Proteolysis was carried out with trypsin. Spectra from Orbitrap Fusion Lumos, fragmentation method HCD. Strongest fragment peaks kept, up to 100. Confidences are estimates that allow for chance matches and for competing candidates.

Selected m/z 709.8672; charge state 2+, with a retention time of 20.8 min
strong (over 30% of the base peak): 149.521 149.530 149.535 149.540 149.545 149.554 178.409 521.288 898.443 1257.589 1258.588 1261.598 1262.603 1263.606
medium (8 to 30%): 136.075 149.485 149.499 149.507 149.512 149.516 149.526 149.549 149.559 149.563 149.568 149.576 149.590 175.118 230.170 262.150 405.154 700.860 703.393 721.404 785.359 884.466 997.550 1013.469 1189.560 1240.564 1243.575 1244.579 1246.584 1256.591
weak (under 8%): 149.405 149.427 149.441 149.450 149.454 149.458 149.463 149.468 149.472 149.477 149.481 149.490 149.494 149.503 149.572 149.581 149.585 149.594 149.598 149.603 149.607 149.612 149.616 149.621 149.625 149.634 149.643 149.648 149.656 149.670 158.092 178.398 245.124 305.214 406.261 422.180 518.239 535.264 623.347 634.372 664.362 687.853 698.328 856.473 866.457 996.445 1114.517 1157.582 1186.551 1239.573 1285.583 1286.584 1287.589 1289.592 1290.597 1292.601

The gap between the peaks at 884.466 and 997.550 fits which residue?
It works out to 113.084, which fits leucine or isoleucine (L/I) (residue mass 113.084).

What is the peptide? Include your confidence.
[TMTpro]-TDLSYLC[Carbamidomethyl]SR
Conf.: 0.99

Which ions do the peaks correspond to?
m/z 136.075: imm(Y)
m/z 158.092: y1-NH3
m/z 175.118: y1
m/z 245.124: y2-NH3
m/z 262.150: y2
m/z 305.214: tag ion
m/z 405.154: y3-NH3
m/z 406.261: b1
m/z 422.180: y3
m/z 518.239: y4-NH3
m/z 521.288: b2
m/z 535.264: y4
m/z 634.372: b3
m/z 698.328: y5
m/z 700.860: precursor-H2O^2
m/z 703.393: b4-H2O
m/z 721.404: b4
m/z 785.359: y6
m/z 856.473: a5
m/z 866.457: b5-H2O
m/z 884.466: b5
m/z 898.443: y7
m/z 996.445: y8-NH3
m/z 997.550: b6
m/z 1013.469: y8
m/z 1157.582: b7